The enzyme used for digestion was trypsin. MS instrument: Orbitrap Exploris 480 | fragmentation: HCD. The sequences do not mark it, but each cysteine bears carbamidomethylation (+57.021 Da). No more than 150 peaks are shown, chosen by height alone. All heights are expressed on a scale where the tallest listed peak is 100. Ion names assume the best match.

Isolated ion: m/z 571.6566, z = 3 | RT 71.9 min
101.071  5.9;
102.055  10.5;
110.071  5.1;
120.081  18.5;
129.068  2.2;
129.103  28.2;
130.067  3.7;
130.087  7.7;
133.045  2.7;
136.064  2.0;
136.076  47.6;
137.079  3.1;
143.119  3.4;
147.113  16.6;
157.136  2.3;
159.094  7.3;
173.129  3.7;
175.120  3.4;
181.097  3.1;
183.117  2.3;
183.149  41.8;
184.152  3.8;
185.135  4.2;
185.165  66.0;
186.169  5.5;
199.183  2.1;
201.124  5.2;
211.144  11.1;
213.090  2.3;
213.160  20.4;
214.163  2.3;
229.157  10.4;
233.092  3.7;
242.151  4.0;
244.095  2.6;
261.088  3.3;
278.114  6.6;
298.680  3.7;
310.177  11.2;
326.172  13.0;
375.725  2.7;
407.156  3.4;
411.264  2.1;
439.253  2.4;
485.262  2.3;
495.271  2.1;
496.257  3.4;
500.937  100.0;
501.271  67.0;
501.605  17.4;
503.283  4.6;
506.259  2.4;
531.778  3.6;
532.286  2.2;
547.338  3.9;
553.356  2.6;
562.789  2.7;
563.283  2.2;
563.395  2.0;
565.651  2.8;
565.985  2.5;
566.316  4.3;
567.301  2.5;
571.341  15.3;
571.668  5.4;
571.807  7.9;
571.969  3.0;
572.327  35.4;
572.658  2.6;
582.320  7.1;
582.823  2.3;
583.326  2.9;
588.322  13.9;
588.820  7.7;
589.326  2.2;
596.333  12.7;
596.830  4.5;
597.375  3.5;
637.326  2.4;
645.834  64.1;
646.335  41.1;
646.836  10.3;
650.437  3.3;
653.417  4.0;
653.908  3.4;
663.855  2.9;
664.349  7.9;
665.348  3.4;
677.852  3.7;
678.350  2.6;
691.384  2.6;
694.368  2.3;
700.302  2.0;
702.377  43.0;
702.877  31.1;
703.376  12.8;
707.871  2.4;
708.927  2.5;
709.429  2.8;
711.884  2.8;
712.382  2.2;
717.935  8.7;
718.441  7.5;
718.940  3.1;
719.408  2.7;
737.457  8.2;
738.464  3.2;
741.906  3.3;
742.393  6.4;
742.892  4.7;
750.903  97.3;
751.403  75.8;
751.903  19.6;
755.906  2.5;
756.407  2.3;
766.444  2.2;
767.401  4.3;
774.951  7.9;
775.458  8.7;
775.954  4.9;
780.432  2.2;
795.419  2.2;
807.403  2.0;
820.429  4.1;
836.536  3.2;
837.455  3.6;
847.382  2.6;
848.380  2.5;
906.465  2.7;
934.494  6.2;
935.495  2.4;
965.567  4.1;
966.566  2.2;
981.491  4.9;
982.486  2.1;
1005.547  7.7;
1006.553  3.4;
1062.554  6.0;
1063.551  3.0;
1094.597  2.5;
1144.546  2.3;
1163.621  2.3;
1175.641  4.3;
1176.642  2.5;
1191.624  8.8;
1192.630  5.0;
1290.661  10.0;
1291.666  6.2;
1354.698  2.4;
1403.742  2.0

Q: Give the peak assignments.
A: 101.071 Q immonium, 129.103 y1-H2O, 130.087 y1-NH3, 136.076 Y immonium, 137.079 Y immonium iso1, 147.113 y1, 159.094 W immonium, 183.149 int PI-CO, 184.152 int PI-CO iso1, 185.165 a2, 186.169 a2 iso1, 211.144 int PI, 213.160 b2, 214.163 b2 iso1, 242.151 int LQ, 310.177 y2, 326.172 int PID, 439.253 int PIDL, 496.257 y3, 500.937 y12^3, 501.271 y12^3 iso1, 501.605 y12^3 iso2, 531.778 y8^2, 565.651 parent-H2O^3, 565.985 parent-H2O^3 iso1, 566.316 parent-H2O^3 iso2, 588.322 y9^2, 588.820 y9^2 iso1, 589.326 y9^2 iso2, 637.326 y10-NH3^2, 645.834 y10^2, 646.335 y10^2 iso1, 646.836 y10^2 iso2, 664.349 y5, 665.348 y5 iso1, 702.377 y11^2, 702.877 y11^2 iso1, 703.376 y11^2 iso2, 741.906 y12-H2O^2, 742.393 y12-NH3^2, 742.892 y12-NH3^2 iso1, 750.903 y12^2, 751.403 y12^2 iso1, 751.903 y12^2 iso2, 934.494 y7, 935.495 y7 iso1, 1062.554 y8, 1063.551 y8 iso1, 1175.641 y9, 1176.642 y9 iso1, 1290.661 y10, 1291.666 y10 iso1, 1403.742 y11

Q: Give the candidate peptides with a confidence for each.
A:
* LVPIDLQNRPAWYK (almost certain, 99%)